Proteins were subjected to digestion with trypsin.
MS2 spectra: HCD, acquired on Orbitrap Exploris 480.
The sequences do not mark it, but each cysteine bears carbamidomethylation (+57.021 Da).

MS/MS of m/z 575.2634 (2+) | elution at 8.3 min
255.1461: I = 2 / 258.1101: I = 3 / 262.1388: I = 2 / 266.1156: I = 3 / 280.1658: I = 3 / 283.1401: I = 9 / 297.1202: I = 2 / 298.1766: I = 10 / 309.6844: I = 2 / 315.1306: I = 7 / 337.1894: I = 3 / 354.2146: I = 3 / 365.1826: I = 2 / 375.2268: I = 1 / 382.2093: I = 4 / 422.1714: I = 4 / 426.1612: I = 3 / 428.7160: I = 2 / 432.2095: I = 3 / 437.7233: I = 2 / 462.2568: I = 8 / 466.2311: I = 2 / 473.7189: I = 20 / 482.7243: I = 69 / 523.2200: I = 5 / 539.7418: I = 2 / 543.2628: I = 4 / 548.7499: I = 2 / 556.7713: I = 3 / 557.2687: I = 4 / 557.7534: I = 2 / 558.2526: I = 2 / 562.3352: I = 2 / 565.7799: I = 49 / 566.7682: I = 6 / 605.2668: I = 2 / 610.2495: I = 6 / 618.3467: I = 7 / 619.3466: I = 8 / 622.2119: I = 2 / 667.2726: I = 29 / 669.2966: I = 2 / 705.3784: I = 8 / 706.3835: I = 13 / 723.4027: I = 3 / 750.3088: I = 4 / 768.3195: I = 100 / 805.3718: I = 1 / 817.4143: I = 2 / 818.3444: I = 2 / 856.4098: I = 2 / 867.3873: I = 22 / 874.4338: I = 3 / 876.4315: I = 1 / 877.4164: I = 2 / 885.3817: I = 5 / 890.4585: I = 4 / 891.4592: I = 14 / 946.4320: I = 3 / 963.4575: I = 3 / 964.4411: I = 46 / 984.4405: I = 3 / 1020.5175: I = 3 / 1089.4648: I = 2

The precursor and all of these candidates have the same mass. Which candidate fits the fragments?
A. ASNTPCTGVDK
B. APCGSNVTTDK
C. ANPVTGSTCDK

Pick C, ANPVTGSTCDK. Compare the matched b and y ions: 3 for A, 2 for B and 12 for C.

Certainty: very strong, 99%
Interpreted peaks: y(2) 262.1388 | y(3) 422.1714 | y(4) 523.2200 | y(5) 610.2495 | y(6) 667.2726 | y(7) 768.3195 | y(8) 867.3873 | y(9) 964.4411 | y(9)^2 482.7243 | y(10)^2 539.7418 | b(3) 283.1401 | b(4) 382.2093 | y(7)-H2O 750.3088 | y(9)-H2O 946.4320 | y(9)-H2O^2 473.7189 | b(3)-NH3 266.1156 | b(4)-NH3 365.1826 | b(5)-NH3 466.2311 | a(3) 255.1461 | a(4) 354.2146 | internal PVT-H2O 280.1658 | internal PVT 298.1766
Another precursor seems to contribute: QEGQSGVSEVK, charge 2, m/z 574.28; its peaks: b(2) 258.1101 | b(3) 315.1306 | y(3) 375.2268 | y(4) 462.2568 | y(6) 618.3467 | y(7) 705.3784 | y(9) 890.4585